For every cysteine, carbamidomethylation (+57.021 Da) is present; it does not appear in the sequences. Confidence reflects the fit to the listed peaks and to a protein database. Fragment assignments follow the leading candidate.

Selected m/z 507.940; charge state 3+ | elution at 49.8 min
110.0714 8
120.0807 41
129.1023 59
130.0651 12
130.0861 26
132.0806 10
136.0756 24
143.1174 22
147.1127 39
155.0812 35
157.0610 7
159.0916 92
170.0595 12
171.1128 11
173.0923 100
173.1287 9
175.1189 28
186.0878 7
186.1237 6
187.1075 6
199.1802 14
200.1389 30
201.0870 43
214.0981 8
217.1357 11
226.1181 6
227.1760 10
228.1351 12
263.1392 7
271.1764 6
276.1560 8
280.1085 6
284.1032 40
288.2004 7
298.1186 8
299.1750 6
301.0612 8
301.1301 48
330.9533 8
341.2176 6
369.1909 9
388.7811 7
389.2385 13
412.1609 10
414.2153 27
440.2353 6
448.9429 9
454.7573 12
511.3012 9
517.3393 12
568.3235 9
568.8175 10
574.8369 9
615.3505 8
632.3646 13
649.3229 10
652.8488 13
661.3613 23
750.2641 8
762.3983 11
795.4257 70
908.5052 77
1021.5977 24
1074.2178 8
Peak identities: y1 +K 147.1127, y2 +E 276.1560, y3 +L 389.2385, y4 +K 517.3393, y5 +D 632.3646, y6 +Y 795.4257, y7 +L 908.5052, y7++ 454.7573, y8 +I 1021.5977, y8++ 511.3012, y9++ +N 568.3235, y10++ +W 661.3613, b2 +AE 201.0870, y1-H2O 129.1023, y1-NH3 130.0861, y10-NH3++ 652.8488, a2 173.0923, int. IL-CO 199.1802, int. NI-CO 200.1389, int. IL 227.1760, int. NI 228.1351, int. WN 301.1301, int. NIL 341.2176, int. WNI 414.2153, immonium Y 136.0756, immonium W 159.0916
Putative peptide: AEWNILYDKLEK
Match confidence: fairly confident, 90%
Other contenders: n/a
Modifications: none
Formula: C71H108N16O21
Monoisotopic mass: 1520.7875 Da
Share of listed intensity explained: 65%
Species: Homo sapiens
Neutral mass: 1520.798 Da
Order not fixed by the main ion series: A1-E2

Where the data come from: Derived from Homo sapiens. These are HCD spectra.